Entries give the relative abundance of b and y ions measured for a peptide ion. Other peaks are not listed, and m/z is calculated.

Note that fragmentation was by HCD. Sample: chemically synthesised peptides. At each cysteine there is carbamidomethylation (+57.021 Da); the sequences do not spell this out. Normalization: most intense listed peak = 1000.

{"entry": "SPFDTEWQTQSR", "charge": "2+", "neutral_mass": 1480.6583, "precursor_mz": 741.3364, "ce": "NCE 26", "x": [175.119,185.092,262.151,332.160,390.210,447.187,491.257,548.235,619.316,649.294,677.278,697.820,805.395,863.357,934.438,991.416,1035.485,1092.463,1150.512,1297.581], "I": [90,370,200,240,160,450,520,200,500,130,270,500,1000,100,570,90,620,20,730,490], "ann": ["y1","b2","y2","b3","y3","b4","y4","b5","y5","y10++","b6","y11++","y6","b7","y7","b8","y8","b9","y9","y10"]}

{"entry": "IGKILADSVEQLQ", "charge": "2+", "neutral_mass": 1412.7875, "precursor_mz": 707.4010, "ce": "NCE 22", "x": [147.076,171.113,260.160,388.219,412.292,517.262,525.376,577.824,596.413,622.348,634.366,703.362,711.440,798.472,818.389,889.426,897.540,1002.510,1026.583,1154.642,1267.726], "I": [1000,111,810,175,159,317,381,698,302,111,413,317,333,127,159,270,286,143,333,762,667], "ann": ["y1","b2","y2","y3","b4","y4","b5","b11++","b6","y11++","b12++","y6","b7","b8","y7","y8","b9","y9","b10","b11","b12"]}

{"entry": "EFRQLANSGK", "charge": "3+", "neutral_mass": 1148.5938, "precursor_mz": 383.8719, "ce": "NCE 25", "x": [147.113,203.108,204.134,238.627,291.166,295.169,405.209,437.249,476.246,510.783,561.278,589.330,674.362,745.399], "I": [106,30,242,30,424,15,1000,167,849,151,106,91,61,15], "ann": ["y1","y4++","y2","y5++","y3","y6++","y4","y8++","y5","y9++","b4","y6","b5","b6"]}

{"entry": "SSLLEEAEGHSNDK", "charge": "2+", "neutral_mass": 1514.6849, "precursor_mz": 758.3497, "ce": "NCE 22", "x": [147.113,262.140,288.155,376.183,401.239,463.215,530.282,558.234,600.274,614.776,657.295,659.325,671.318,714.834,730.362,786.338,857.375,859.404,986.417,1053.485,1115.460,1228.544,1369.587], "I": [407,111,574,111,352,370,167,148,167,629,574,204,629,93,167,444,556,130,667,241,1000,370,167], "ann": ["y1","y2","b3","y3","b4","y4","b5","y10++","y5","y11++","y6","b6","y12++","y13++","b7","y7","y8","b8","y9","b10","y10","y11","b13"]}

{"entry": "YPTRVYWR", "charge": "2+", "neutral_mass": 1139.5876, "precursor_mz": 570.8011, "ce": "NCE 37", "x": [175.119,261.123,361.198,362.171,390.219,440.743,483.745,489.269,518.272,524.262,617.341,623.330,779.431,780.404,880.479,966.483], "I": [1000,140,172,21,86,75,21,548,161,290,215,473,43,237,32,204], "ann": ["y1","b2","y2","b3","y5++","y6++","b7++","y7++","b4","y3","b5","y4","y5","b6","y6","b7"]}

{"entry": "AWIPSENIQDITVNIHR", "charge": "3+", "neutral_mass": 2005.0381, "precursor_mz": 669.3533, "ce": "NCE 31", "x": [175.119,258.124,312.178,371.208,425.262,539.305,638.373,661.862,684.335,726.384,739.421,769.900,818.426,852.505,874.968,967.532,1095.591,1208.675,1322.718,1538.792], "I": [90,1000,90,50,40,140,80,20,10,20,240,40,440,130,70,190,280,60,50,30], "ann": ["y1","b2","y2","b3","y3","y4","y5","y11++","b6","y12++","y6","y13++","y14++","y7","y15++","y8","y9","y10","y11","y13"]}

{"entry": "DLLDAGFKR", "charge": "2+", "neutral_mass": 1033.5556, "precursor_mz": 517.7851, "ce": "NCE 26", "x": [175.119,229.118,289.674,303.214,342.202,347.188,403.730,450.282,457.229,460.272,507.304,528.266,578.341,585.288,693.368,732.356,806.452], "I": [90,770,70,30,140,120,850,40,140,270,330,40,500,10,1000,10,600], "ann": ["y1","b2","y5++","y2","b3","y6++","y7++","y3","b4","y8++","y4","b5","y5","b6","y6","b7","y7"]}

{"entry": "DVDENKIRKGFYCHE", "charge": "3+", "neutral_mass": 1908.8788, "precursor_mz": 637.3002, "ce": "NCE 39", "x": [148.060,215.103,285.119,330.130,445.150,459.172,548.753,578.309,605.295,608.213,651.844,669.343,726.364,755.282,790.886,812.303,813.391,814.394,848.399,940.398,1096.499,1209.583], "I": [190,500,1000,190,250,10,20,20,80,60,20,70,110,20,70,50,40,20,180,50,60,40], "ann": ["y1","b2","y2","b3","y3","b4","y8++","b10++","y9++","y4","b11++","y10++","y11++","y5","y12++","y6","b13++","b7","y13++","y7","y8","y9"]}

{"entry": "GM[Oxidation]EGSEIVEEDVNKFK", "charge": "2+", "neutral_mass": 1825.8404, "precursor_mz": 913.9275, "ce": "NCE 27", "x": [147.113,205.064,294.181,334.107,391.128,422.276,478.160,536.319,554.288,607.203,635.388,675.351,718.867,720.287,747.378,750.414,811.899,819.355,840.875,879.457,885.417,948.398,1008.500,1077.440,1107.568,1192.467,1220.652,1291.536,1349.695,1405.579,1436.727,1493.748,1533.674,1622.791,1680.742], "I": [80,230,230,140,80,80,80,180,10,140,200,20,60,200,320,180,470,160,30,280,70,50,740,50,1000,60,440,30,210,20,120,190,20,120,40], "ann": ["y1","b2","y2","b3","b4","y3","b5","y4","y9++","b6","y5","y11++","y12++","b7","y13++","y6","y14++","b8","b15++","y7","y15++","b9","y8","b10","y9","b11","y10","b12","y11","b13","y12","y13","b14","y14","b15"]}

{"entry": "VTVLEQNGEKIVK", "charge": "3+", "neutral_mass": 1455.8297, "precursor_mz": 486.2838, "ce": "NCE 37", "x": [147.113,201.123,246.181,359.265,458.267,487.360,522.788,579.330,616.403,628.864,673.424,787.467,915.526,1044.568,1157.652], "I": [550,1000,380,150,90,260,150,230,70,60,290,570,310,410,230], "ann": ["y1","b2","y2","y3","y8++","y4","y9++","y10++","y5","y11++","y6","y7","y8","y9","y10"]}

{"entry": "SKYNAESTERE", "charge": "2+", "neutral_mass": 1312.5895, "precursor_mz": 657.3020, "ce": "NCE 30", "x": [216.134,304.162,379.198,433.204,493.241,534.252,564.278,583.775,613.786,621.284,693.320,750.326,821.364,935.406,1098.470], "I": [600,75,225,25,50,75,75,50,150,300,50,350,375,600,1000], "ann": ["b2","y2","b3","y3","b4","y4","b5","b10++","y10++","y5","b6","y6","y7","y8","y9"]}

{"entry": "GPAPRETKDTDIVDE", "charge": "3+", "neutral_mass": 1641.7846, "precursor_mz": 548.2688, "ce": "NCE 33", "x": [148.060,155.081,226.119,263.087,362.156,419.233,476.746,479.272,527.270,584.783,608.315,641.325,690.859,709.363,744.862,748.373,837.458,952.485,1053.532,1168.559], "I": [640,230,170,1000,30,20,70,20,170,900,40,550,100,70,20,160,60,70,30,60], "ann": ["y1","b2","b3","y2","y3","b8++","b9++","b5","b10++","b11++","b6","b12++","b13++","b7","y13++","b14++","b8","b9","b10","b11"]}